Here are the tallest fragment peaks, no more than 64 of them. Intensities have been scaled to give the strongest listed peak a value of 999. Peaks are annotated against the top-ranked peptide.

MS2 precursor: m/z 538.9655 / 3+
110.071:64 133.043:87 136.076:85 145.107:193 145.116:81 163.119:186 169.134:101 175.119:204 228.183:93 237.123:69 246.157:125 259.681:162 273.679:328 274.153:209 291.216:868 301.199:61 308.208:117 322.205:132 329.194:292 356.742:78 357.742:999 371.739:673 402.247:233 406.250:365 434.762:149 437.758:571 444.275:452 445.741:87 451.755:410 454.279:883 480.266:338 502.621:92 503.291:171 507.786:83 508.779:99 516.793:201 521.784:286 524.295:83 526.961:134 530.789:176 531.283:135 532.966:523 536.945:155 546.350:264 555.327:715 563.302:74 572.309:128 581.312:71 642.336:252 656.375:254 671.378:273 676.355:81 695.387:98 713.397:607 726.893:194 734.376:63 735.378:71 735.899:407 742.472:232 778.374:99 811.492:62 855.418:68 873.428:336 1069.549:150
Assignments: {"y1": 291.216, "y2": 454.279, "y3": 555.327, "y4": 656.375, "y5": 713.397, "y6": 873.428, "y8": 1069.549, "y9++": 671.378, "b1": 274.153, "b2": 546.350, "b2++": 273.679, "b3++": 322.205, "b4": 742.472, "b4++": 371.739, "b5++": 451.755, "b6++": 480.266, "b7++": 530.789, "b8++": 581.312, "y5-H2O": 695.387, "y6-H2O": 855.418, "b7-H2O++": 521.784, "b8-H2O++": 572.309, "a1": 246.157, "prec-H2O+++": 532.966, "C(cam) immonium": 133.043, "Y immonium": 136.076, "whole tag": 145.107, "b7++ 13C": 531.283}
Putative peptide: (itraq4)-EK(itraq4)PVC(cam)GTTYK(itraq4) (prob. 99%)
Modified residues: an iTRAQ 4-plex tag on the N-terminus, an iTRAQ 4-plex tag on K2, carbamidomethylation on C5 and an iTRAQ 4-plex tag on K10
Formula: C63[13C]9H119N16[15N]3O20S
Precursor error: -4.1 ppm
Neutral mass: 1613.875 Da

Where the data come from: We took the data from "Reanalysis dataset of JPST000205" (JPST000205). Species sampled: Homo sapiens. Sample conditions: strain: HCT116; material: cells; health: colorectal cancer; itraq mix: metastatic clone (116, 117) vs non-metastatic parent clone (114, 115). Digestion protease: trypsin. Note that the instrument was LTQ Orbitrap Velos.